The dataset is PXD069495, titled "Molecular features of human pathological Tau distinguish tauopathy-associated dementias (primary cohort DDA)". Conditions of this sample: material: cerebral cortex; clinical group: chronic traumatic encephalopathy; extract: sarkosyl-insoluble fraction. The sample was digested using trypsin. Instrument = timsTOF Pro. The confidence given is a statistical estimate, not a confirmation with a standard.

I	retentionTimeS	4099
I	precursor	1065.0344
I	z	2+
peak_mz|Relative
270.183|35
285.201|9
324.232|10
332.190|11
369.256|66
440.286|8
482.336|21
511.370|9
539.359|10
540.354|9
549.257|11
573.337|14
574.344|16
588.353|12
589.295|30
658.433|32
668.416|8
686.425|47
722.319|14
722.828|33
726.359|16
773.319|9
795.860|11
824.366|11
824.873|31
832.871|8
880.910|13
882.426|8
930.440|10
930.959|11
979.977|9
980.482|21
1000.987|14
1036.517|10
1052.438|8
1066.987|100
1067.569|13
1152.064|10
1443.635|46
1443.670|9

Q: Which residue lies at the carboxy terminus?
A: K, that is, lysine.

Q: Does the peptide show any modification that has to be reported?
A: Yes, the peptide bears propionamide on C9.

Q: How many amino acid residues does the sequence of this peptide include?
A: It has 19 residues.

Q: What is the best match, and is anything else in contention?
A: GLVVLGFPC(+71.04)NQFGHQENAK
Confidence: 0.99

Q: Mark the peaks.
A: y3 = 332.190 | y5 = 589.295 | y6 = 726.359 | y8 = 930.440 | y12 = 1443.635 | y12++ = 722.319 | y13++ = 795.860 | y14++ = 824.366 | y15++ = 880.910 | y17++ = 979.977 | y18++ = 1036.517 | b3 = 270.183 | b4 = 369.256 | b5 = 482.336 | b6 = 539.359 | b7 = 686.425 | b7-H2O = 668.416 | a7 = 658.433

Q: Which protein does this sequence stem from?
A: Glutathione peroxidase 1 (GPX1, P07203), residues 70 to 88.